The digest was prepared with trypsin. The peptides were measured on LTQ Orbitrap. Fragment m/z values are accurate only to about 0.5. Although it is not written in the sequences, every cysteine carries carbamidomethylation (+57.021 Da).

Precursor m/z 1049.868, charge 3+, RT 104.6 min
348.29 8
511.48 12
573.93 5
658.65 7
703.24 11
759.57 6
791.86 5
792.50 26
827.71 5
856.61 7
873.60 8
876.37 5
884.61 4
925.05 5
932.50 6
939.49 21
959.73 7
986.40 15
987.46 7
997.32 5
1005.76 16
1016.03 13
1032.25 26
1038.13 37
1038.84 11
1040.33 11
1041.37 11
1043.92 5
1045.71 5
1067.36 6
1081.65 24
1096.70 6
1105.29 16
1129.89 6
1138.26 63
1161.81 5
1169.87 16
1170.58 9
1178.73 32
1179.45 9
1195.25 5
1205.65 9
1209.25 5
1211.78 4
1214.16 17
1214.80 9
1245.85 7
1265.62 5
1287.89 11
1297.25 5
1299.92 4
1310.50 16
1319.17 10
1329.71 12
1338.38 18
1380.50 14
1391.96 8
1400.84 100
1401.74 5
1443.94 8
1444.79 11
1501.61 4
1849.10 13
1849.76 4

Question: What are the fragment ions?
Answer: 348.29: y3 | 511.48: y4 | 703.24: b6-H2O | 759.57: y6 | 792.50: b7 | 827.71: y14++ | 873.60: y7 | 884.61: y15++ | 925.05: b16++ | 939.49: b8 | 959.73: b17-H2O++ | 986.40: y8 | 987.46: y8 iso1 | 1005.76: y17++ | 1016.03: b18-H2O++ | 1032.25: y18-H2O++ | 1041.37: y18++ | 1067.36: b9 | 1081.65: b19++ or y9-H2O | 1105.29: y19++ | 1138.26: b20++ | 1169.87: y20-H2O++ | 1178.73: y20++ | 1195.25: b21++ | 1214.16: y21++ | 1245.85: b22++ | 1287.89: y22++ | 1299.92: y11 | 1310.50: b23-H2O++ | 1319.17: b23++ | 1338.38: y23++ | 1380.50: b12 | 1391.96: b24-H2O++ | 1400.84: b24++ | 1501.61: b26++ | 1849.10: b16

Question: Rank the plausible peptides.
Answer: [Acetyl]-AETETFAFQAEINQLLSLIINTFYSNK (secure)

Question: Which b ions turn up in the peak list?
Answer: b7, b8, b9, b12, b16, b20, b21, b22, b23, b24 and b26.

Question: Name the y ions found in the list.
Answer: y3, y4, y6, y7, y8, y11, y14, y15, y17, y18, y19, y20, y21, y22 and y23.